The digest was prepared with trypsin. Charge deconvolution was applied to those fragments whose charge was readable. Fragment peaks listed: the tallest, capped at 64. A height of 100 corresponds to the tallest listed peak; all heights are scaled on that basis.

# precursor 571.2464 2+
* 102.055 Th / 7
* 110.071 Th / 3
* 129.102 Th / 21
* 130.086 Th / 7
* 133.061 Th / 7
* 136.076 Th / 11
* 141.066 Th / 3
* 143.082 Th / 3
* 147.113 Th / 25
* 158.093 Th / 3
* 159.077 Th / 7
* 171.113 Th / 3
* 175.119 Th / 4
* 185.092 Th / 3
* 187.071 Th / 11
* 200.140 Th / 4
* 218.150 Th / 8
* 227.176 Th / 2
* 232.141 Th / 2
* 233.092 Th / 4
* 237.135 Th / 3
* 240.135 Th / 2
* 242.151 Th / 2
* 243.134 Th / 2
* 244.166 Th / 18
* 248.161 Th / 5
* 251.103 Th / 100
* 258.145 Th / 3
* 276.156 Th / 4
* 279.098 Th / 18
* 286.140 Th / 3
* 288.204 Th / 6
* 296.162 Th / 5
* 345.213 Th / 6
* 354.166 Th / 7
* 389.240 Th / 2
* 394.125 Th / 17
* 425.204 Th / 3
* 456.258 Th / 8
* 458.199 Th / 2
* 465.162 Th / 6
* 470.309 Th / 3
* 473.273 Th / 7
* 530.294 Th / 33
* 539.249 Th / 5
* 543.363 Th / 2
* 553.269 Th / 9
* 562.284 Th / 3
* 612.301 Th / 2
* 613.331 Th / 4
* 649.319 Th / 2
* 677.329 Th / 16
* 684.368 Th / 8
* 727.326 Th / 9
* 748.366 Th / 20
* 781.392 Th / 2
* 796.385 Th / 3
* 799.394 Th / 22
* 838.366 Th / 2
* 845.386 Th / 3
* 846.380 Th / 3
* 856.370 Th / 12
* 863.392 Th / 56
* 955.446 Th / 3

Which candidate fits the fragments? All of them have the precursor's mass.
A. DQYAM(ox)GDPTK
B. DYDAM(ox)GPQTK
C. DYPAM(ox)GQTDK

Candidate B, DYDAM(ox)GPQTK. Matching the b and y ions to the spectrum gives 3 for A, 10 for B and 3 for C.

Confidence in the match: high, 99%
Peaks accounted for:
129.102	y1-H2O
130.086	y1-NH3
136.076	immonium Y
147.113	y1
159.077	int. DA-CO
187.071	int. DA
248.161	y2
251.103	a2
279.098	b2
394.125	b3
465.162	b4
473.273	y4
530.294	y5
539.249	precursor-CH4SO++
613.331	y6-CH4SO
677.329	y6
684.368	y7-CH4SO
748.366	y7
799.394	y8-CH4SO
845.386	y8-H2O
863.392	y8